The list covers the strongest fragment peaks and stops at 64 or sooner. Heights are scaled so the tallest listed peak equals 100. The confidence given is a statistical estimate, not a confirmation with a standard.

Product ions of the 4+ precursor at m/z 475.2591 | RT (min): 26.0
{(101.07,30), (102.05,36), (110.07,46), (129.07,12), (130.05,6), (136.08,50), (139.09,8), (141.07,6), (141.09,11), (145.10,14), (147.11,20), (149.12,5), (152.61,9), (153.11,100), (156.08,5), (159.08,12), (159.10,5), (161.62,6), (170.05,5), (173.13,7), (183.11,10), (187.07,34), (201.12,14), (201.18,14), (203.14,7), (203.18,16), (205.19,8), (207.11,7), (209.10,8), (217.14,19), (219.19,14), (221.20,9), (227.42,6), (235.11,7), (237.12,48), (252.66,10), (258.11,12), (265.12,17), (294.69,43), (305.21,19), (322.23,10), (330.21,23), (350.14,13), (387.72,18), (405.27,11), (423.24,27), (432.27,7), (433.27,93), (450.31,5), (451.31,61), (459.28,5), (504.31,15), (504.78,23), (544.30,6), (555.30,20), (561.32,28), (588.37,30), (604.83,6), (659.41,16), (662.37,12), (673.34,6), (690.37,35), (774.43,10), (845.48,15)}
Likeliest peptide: (itraq8)-QAGEVTYADAHK(itraq8) [secure]
Molecular formula: C69[13C]14H132N22[15N]2O26; Mass error: -4.3 ppm; Bond coverage: 11 of 11; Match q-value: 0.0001; Neutral mass: 1897.007 Da; Stretches of unproven order: none
Peak identities:
433.27,b(1)
451.31,y(1)
136.08,imm Y
237.12,internal-TY-CO
110.07,imm H
294.69,y(2)++
102.05,imm E
690.37,b(4)
187.07,internal-GE
101.07,imm Q
588.37,y(2)
561.32,b(3)
423.24,y(5)++
504.78,y(6)++
330.21,y(3)++
555.30,y(7)++
305.21,tag ion
387.72,y(4)++
265.12,internal-TY
659.41,y(3)
504.31,b(2)
845.48,y(5)
201.12,internal-VT
350.14,internal-YAD
662.37,a(4)
159.08,internal-GE-CO
129.07,internal-AG
405.27,a(1)
774.43,y(4)
183.11,internal-VT-H2O
209.10,internal-AH
207.11,internal-YA-CO
235.11,internal-YA
173.13,internal-VT-CO
544.30,b(3)-NH3
604.83,y(8)++
673.34,b(4)-NH3

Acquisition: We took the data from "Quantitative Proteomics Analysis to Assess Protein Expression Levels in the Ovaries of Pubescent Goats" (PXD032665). The sample was taken from Capra hircus. Sample conditions: strain: Anhui white goat; material: ovary; itraq mix: prepubertal and pubertal ovaries. The proteins had been digested by trypsin. Which instrument? Q Exactive HF.